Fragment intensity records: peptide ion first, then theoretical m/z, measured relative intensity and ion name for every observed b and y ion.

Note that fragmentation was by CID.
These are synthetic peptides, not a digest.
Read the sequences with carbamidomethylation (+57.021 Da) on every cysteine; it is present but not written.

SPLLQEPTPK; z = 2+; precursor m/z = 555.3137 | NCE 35
185.092 5 b2
244.166 13 y2
298.176 34 b3
345.213 4 y3
350.187 2 y6^2
406.729 1 y7^2
411.260 32 b4
442.266 26 y4
463.271 19 y8^2
511.798 22 y9^2
539.319 19 b5
571.309 26 y5
668.361 29 b6
699.367 100 y6
765.414 2 b7
812.451 56 y7
866.462 16 b8
925.535 27 y8
963.515 1 b9

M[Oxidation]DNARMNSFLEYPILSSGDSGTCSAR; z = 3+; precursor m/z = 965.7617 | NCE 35
333.188 2 y3
425.171 2 b7^2
468.687 2 b8^2
493.219 12 y4
542.720 5 y11^2
594.266 10 y5
598.763 7 b10^2
599.262 7 y12^2
604.251 5 b5
651.288 24 y6
655.804 5 y13^2
663.284 29 b11^2
704.330 52 y14^2
735.291 19 b6
738.320 33 y7
744.816 36 b12^2
785.862 36 y15^2
793.342 12 b13^2
849.334 10 b7
849.884 55 b14^2
853.347 29 y8
906.925 100 y17^2
910.368 81 y9
936.366 24 b8
949.942 43 b16^2
980.459 10 y18^2
993.458 17 b17^2
997.400 50 y10
1021.969 10 b18^2
1023.975 5 y19^2
1079.483 24 b19^2
1080.997 5 y20^2
1083.435 17 b9
1084.432 90 y11
1122.999 21 b20^2
1146.517 17 y21^2
1151.509 19 b21^2
1196.519 17 b10
1197.516 38 y12
1202.033 7 b22^2
1224.568 7 y22^2
1260.086 10 y23^2
1282.049 10 b23^2
1310.600 10 y13
1317.108 10 y24^2
1325.561 36 b11
1361.083 10 b25^2
1374.621 2 y25^2
1407.653 40 y14
1488.625 40 b12
1570.717 7 y15
1698.761 2 b14
1699.759 5 y16

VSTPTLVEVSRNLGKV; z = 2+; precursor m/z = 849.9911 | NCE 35
303.203 5 y3
416.287 2 y4
436.769 2 y8^2
486.256 1 b5
530.330 4 y5
599.340 5 b6
607.367 5 y11^2
642.351 2 b12^2
657.891 7 y12^2
686.431 11 y6
698.408 12 b7
706.417 100 y13^2
727.404 4 b14^2
756.941 37 y14^2
773.463 30 y7
791.452 31 b15^2
800.457 60 y15^2
827.451 14 b8
872.531 23 y8
926.519 2 b9
1001.574 50 y9
1013.551 1 b10
1100.642 41 y10
1169.652 8 b11
1213.726 9 y11
1283.695 5 b12
1314.774 3 y12
1396.779 25 b13
1411.827 11 y13
1453.801 15 b14

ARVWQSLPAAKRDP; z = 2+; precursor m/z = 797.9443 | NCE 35
657.368 20 y6
754.421 80 y7
762.426 100 y13^2
841.468 60 b7
954.537 40 y9
1009.558 20 b9

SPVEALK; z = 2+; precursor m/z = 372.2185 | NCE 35
147.113 7 y1
185.092 17 b2
260.197 3 y2
280.176 8 y5^2
284.160 7 b3
328.703 100 y6^2
331.234 7 y3
413.203 4 b4
460.277 22 y4
484.240 8 b5
559.345 58 y5
597.324 6 b6
656.398 7 y6

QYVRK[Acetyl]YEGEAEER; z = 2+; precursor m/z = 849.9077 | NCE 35
292.129 1 b2
304.162 53 y2
391.198 3 b3
433.204 3 y3
504.241 56 y4
505.259 7 b7^2
547.299 8 b4
598.291 2 b9^2
633.284 4 y5
633.809 2 b10^2
654.813 4 y10^2
690.305 100 y6
698.331 14 b11^2
704.347 8 y11^2
717.404 5 b5
762.852 3 b12^2
785.878 19 y12^2
819.348 29 y7
880.468 9 b6
982.411 37 y8
1009.510 78 b7
1066.532 7 b8
1152.517 37 y9
1195.574 64 b9
1266.611 12 b10
1395.654 79 b11
1524.697 38 b12